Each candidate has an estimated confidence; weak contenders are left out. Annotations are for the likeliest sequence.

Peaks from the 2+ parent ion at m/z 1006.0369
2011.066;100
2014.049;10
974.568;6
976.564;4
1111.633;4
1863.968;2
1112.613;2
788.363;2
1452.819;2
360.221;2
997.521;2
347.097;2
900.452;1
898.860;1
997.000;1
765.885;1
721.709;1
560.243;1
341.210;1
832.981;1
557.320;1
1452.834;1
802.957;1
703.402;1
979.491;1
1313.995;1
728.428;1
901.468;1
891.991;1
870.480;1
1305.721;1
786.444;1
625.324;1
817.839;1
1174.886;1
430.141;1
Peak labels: 347.097 b3; 786.444 y7-H2O; 832.981 y15²⁺; 900.452 b8; 974.568 y9; 997.521 parent-NH3²⁺; 1111.633 y10; 1452.819 y13; 2011.066 parent
Hits: {"C(cam)DAIVDLIHGIQIVSTTR": "60%"}
Precursor neutral mass: 2010.059 Da

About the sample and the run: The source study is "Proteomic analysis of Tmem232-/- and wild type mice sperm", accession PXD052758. Organism(s): Mus musculus. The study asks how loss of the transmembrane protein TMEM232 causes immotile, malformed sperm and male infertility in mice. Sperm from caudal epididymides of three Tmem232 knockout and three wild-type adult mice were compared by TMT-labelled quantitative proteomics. Cleavage enzyme: trypsin. The experiment used timsTOF Pro as its mass spectrometer. Where isotope peaks gave a fragment's charge, it was converted to its singly charged m/z.